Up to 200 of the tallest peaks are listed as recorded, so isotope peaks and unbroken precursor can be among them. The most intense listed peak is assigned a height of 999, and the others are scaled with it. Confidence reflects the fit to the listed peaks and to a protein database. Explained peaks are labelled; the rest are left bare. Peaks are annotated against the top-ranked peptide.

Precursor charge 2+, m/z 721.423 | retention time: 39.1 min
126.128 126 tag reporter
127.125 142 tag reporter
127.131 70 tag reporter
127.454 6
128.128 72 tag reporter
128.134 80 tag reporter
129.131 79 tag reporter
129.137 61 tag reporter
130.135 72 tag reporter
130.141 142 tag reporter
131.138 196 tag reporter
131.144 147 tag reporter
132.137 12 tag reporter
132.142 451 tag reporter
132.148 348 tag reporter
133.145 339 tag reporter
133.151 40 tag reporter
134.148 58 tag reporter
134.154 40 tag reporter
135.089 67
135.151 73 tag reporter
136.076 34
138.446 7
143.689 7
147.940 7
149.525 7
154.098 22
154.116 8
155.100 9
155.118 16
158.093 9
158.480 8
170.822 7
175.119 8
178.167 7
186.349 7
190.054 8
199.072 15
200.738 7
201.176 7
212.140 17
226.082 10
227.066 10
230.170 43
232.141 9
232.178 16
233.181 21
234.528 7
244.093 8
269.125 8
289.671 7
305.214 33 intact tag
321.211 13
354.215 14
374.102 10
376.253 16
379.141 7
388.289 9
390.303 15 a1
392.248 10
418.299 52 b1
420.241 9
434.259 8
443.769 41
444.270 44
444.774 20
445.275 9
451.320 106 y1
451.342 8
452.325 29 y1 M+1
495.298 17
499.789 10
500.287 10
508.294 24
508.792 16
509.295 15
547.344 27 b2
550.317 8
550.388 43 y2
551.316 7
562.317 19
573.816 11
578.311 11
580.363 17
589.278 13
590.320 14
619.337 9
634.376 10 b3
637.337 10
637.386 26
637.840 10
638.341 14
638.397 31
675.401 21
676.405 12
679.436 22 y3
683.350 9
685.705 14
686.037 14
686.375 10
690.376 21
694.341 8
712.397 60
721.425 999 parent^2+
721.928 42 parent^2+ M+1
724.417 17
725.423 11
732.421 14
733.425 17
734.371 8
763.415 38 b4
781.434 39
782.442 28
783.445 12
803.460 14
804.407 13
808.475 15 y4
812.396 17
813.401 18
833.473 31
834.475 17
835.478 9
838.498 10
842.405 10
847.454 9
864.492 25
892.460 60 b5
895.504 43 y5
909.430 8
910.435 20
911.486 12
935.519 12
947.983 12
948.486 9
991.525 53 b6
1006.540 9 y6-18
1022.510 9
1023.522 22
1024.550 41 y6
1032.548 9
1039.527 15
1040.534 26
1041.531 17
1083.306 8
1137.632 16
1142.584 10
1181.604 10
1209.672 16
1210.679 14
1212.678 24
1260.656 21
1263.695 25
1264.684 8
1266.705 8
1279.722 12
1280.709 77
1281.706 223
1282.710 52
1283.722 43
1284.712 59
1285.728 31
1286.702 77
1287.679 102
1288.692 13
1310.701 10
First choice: [+304.2071]-IESEEVK[+304.2071], probability 50% or [+304.2071]-LESEEVK[+304.2071], probability 50%
Leucine and isoleucine cannot be told apart here.
Observed mass: 1440.831 Da

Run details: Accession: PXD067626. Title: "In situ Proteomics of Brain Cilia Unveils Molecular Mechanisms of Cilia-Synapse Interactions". Sampled organism(s): Mus musculus. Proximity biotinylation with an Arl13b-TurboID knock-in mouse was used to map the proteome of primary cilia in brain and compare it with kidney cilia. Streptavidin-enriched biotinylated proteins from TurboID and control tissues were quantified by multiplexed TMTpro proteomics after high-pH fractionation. Digested with trypsin. Ion dissociation was performed by HCD.